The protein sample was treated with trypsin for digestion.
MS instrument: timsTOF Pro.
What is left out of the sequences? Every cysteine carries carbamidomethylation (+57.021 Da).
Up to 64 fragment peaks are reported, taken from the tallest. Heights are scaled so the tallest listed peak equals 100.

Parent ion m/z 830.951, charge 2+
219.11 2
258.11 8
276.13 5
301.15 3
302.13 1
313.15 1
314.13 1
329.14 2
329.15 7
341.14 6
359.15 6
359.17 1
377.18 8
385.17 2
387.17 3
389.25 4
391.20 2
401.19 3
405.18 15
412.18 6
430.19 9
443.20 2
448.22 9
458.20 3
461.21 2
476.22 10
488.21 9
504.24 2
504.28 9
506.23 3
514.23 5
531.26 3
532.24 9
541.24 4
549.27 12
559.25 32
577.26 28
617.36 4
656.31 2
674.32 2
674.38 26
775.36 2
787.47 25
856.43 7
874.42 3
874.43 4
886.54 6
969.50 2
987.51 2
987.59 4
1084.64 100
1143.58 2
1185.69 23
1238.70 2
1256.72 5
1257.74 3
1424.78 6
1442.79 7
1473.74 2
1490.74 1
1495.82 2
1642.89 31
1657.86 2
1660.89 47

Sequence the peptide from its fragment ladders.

Charge 2+ and m/z 830.951 put the neutral mass of the precursor at 1659.887 Da.

Series: y; read from: C-terminus; start: water plus a proton (19.018):
y(n) 389.25: +370.23 = a stretch of undetermined residues
y(n) 504.28: +115.03 = D
y(n) 617.36: +113.08 = L/I
y(n) 674.38: +57.02 = G
y(n) 787.47: +113.09 = L/I
y(n) 886.54: +99.07 = V
y(n) 987.59: +101.05 = T
y(n) 1084.64: +97.05 = P
y(n) 1185.69: +101.05 = T
y(n) 1256.72: +71.03 = A
y(n) 1442.79: +186.07 = possibly W, or A + D, or E + G (order not shown)
What is left from the last y ion to MH+: 218.10 = possibly A + F (order not shown)

b-ion series, N-terminus onward, starting at 1.007 (a proton):
b2 219.11: +218.10 = possibly A + F (order not shown)
b3 276.13: +57.02 = G
b4 405.18: +129.05 = E
b5 476.22: +71.04 = A
b6 577.26: +101.04 = T
b7 674.32: +97.06 = P
b8 775.36: +101.04 = T
b9 874.43: +99.07 = V
b10 987.51: +113.08 = L/I

So far the sequence reads [218.10 Da]GEATPTVLGLD[370.23 Da], with masses in place of the unread parts. Read L as L or I.

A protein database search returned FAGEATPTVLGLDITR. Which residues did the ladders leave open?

The gap of 218.10 is FA, calculated 218.106.
The gap of 370.23 is ITR, calculated 370.233.
Whole peptide: calculated 1659.883 Da, measured 1659.887.

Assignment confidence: 99%
Marked peaks:
y3: 389.25
y4: 504.28
y5: 617.36
y6: 674.38
y7: 787.47
y8: 886.54
y9: 987.59
y10: 1084.64
y11: 1185.69
y12: 1256.72
y14: 1442.79
b2: 219.11
b3: 276.13
b4: 405.18
b5: 476.22
b6: 577.26
b7: 674.32
b8: 775.36
b9: 874.43
b10: 987.51
y12-H2O: 1238.70
y14-H2O: 1424.78
y15-H2O: 1495.82
b4-H2O: 387.17
b5-H2O: 458.20
b6-H2O: 559.25
b7-H2O: 656.31
b9-H2O: 856.43
b10-H2O: 969.50
a4: 377.18
a5: 448.22
a6: 549.27
p: 1660.89
int(AGE): 258.11
int(EAT): 302.13
int(AGEA): 329.15
int(GEAT): 359.15